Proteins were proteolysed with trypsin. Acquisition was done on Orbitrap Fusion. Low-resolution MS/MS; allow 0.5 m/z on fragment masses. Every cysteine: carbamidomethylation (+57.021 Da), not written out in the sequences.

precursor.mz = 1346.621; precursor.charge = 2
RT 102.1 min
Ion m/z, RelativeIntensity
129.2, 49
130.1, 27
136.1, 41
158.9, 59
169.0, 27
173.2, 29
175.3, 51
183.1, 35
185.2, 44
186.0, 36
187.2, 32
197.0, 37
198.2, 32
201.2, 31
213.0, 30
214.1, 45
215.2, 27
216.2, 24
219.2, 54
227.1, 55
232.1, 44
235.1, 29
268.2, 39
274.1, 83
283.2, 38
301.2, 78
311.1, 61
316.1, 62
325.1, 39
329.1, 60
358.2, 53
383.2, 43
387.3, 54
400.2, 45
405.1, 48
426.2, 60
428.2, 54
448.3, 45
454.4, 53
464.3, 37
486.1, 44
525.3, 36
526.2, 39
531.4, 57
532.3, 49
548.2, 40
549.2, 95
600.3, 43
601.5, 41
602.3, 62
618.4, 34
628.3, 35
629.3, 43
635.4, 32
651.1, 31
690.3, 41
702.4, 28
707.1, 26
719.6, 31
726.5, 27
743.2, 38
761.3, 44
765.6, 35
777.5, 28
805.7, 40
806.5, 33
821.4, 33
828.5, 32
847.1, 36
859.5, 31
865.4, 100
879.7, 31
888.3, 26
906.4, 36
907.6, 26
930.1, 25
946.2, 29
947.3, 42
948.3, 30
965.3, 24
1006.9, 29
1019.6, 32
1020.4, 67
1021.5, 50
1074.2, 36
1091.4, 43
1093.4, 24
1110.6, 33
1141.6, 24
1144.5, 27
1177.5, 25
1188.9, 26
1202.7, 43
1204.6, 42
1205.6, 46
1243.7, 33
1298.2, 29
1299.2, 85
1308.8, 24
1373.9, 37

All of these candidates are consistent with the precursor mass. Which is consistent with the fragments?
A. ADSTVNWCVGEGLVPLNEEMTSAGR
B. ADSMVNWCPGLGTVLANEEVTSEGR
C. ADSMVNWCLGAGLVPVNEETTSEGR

The peptide is ADSMVNWCPGLGTVLANEEVTSEGR (B). Matched b and y ions per candidate: 6 for A, 16 for B and 11 for C.

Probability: 99%
Labelled peaks: b2-H2O at 169.0 | y1 at 175.3 | y2-H2O at 214.1 | y2 at 232.1 | b3 at 274.1 | b4 at 405.1 | y4 at 448.3 | b5-H2O at 486.1 | y5 at 549.2 | b6-H2O at 600.3 | b6 at 618.4 | y7 at 777.5 | y8-H2O at 888.3 | y8 at 906.4 | b8-H2O at 946.2 | y9 at 1020.4 | y9 13C at 1021.5 | y10 at 1091.4 | y21²⁺ at 1144.5 | y11 at 1204.6